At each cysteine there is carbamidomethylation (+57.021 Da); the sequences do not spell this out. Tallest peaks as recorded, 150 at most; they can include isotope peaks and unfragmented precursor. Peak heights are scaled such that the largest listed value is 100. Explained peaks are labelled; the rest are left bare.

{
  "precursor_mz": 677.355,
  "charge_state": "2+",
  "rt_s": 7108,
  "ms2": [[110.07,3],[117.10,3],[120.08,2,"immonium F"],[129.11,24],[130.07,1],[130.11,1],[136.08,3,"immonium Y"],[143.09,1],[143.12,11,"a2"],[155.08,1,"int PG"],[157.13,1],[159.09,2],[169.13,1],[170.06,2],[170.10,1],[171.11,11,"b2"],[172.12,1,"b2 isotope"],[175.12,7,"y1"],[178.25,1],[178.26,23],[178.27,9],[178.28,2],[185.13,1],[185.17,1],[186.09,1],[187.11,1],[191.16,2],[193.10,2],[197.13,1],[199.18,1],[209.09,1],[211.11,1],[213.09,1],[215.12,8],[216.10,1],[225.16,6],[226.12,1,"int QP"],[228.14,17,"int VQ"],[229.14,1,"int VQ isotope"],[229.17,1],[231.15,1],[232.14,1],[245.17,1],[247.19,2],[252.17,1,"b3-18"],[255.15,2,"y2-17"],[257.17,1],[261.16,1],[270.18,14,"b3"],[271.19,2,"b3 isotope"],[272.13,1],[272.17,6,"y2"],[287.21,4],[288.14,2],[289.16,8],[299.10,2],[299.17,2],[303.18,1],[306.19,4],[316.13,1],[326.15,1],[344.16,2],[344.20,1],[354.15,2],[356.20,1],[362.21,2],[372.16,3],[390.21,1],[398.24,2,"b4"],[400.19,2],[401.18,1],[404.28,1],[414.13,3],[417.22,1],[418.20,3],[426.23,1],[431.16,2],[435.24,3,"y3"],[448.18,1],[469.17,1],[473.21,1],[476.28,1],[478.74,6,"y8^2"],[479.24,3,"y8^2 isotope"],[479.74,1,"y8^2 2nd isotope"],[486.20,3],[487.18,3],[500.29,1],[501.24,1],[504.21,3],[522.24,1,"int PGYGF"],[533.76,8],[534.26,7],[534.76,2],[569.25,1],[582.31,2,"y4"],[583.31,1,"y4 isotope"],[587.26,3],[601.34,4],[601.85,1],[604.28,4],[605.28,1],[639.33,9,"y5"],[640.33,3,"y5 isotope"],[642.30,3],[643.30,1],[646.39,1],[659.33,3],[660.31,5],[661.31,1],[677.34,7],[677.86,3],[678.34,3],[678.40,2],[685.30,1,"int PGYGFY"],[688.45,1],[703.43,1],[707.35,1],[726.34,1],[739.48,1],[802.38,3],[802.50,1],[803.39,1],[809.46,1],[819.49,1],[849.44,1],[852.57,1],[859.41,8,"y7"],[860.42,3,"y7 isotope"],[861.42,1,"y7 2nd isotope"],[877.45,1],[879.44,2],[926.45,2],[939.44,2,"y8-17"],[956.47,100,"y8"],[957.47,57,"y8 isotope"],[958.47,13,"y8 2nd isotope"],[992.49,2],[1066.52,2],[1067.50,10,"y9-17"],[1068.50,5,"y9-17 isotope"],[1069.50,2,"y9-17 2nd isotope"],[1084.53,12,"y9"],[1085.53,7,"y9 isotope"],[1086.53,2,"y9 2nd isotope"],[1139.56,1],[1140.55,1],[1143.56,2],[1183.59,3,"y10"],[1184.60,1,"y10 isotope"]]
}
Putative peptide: GLVQPGYGFYPR (99%)
Modified residues: none
Backbone bonds with an ion: 9 of 11
From protein: Sugar ABC transporter, substrate-binding protein (RHE_PB00139, Q2K264)
Protein's organism: Rhizobium etli
Observed mass: 1352.695 Da
Order not shown by the fragments: G1-L2, G6-Y7

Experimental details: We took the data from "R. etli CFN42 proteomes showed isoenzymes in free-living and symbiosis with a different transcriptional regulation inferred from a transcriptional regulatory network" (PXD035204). The sample was prepared from Rhizobium etli CFN 42. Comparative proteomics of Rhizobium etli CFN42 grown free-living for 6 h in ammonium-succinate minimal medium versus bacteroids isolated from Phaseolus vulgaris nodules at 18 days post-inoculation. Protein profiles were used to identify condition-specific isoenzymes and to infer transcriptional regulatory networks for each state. The sample: strain: CFN42; material: bacteroids from root nodules; setting: symbiosis with Phaseolus vulgaris; time: 18 days post-inoculation. Protein cleavage by trypsin. The measurements used LTQ as the mass spectrometer and HCD for fragmentation.